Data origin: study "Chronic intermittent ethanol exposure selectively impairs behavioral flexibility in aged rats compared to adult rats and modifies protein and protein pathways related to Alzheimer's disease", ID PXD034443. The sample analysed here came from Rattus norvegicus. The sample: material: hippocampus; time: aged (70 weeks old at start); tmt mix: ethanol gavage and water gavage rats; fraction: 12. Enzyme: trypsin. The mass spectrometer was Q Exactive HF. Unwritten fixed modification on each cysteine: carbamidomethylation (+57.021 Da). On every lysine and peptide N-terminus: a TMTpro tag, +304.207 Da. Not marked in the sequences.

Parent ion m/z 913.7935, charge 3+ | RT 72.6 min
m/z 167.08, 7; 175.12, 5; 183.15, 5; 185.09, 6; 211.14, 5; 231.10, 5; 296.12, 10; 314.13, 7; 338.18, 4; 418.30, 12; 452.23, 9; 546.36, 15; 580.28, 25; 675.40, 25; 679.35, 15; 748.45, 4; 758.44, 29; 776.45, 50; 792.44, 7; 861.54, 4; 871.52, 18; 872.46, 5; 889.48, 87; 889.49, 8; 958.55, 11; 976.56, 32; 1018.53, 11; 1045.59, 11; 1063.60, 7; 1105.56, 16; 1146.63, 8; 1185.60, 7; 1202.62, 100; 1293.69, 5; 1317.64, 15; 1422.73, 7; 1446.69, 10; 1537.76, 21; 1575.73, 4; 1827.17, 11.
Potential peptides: {"LQETLSSTEEDPSEPLVQNYR": 0.99}
Mods: only the fixed ones
Chemical formula: C111[13C]7H188N28[15N]2O44
Theoretical neutral mass: 2738.3571 Da
Explained intensity: 84%
Bond coverage: 19 of 20
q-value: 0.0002
Neutral mass: 2738.359 Da
Order taken from the database: L5-S6
Labelled peaks: 175.12 y1 +R | 338.18 y2 +Y | 452.23 y3 +N | 580.28 y4 +Q | 679.35 y5 +V | 792.44 y6 +L | 889.49 y7 +P | 1018.53 y8 +E | 1105.56 y9 +S | 1202.62 y10 +P | 1317.64 y11 +D | 1446.69 y12 +E | 1575.73 y13 +E | 418.30 b1 +L | 546.36 b2 +Q | 675.40 b3 +E | 776.45 b4 +T | 976.56 b6 +LS | 1063.60 b7 +S | 1293.69 b9 +TE | 1422.73 b10 +E | 1537.76 b11 +D | 872.46 y7-NH3 | 1185.60 y10-NH3 | 758.44 b4-H2O | 871.52 b5-H2O | 958.55 b6-H2O | 1045.59 b7-H2O | 1146.63 b8-H2O | 748.45 a4 | 167.08 int(PS-H2O) | 183.15 int(PL-CO) | 185.09 int(PS) | 211.14 int(PL) | 231.10 int(ET) | 296.12 int(PSE-H2O) | 314.13 int(PSE)